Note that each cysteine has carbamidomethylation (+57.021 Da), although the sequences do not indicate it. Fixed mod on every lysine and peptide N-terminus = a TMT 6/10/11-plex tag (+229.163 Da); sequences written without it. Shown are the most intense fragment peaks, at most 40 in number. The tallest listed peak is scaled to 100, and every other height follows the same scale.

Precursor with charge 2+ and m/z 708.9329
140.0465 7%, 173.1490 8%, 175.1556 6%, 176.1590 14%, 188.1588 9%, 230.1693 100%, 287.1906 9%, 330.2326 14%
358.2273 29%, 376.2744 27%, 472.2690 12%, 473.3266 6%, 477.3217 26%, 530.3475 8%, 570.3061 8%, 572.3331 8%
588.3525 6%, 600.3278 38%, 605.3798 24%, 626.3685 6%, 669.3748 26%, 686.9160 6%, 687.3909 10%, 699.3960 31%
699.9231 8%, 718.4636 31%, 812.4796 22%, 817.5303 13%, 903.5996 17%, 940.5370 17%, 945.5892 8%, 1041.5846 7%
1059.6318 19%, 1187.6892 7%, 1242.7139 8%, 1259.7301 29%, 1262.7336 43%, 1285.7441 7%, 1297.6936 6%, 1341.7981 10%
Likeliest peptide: QNQVLQTK (confidence 99%)
PTMs: only the fixed ones; Elemental formula: C56[13C]8H111N15[15N]2O18; Error: +0.7 ppm; Cleavages seen: 7 of 7; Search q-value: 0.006; Neutral mass: 1415.851 Da; Residues whose order the peaks leave open: none
Labelled peaks: {"230.1693": "cleaved tag", "330.2326": "a1", "358.2273": "b1", "376.2744": "y1", "472.2690": "b2", "477.3217": "y2", "572.3331": "a3", "588.3525": "y3-NH3", "600.3278": "b3", "605.3798": "y3", "699.3960": "b4", "699.9231": "precursor-H2O^2+", "718.4636": "y4", "812.4796": "b5", "817.5303": "y5", "940.5370": "b6", "945.5892": "y6", "1041.5846": "b7", "1059.6318": "y7"}

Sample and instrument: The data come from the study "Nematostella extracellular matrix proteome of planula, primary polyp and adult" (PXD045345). Source species: Nematostella vectensis. The sample: material: decellularized mesoglea (extracellular matrix). The protein sample was treated with trypsin for digestion. The peptides were measured on Q Exactive.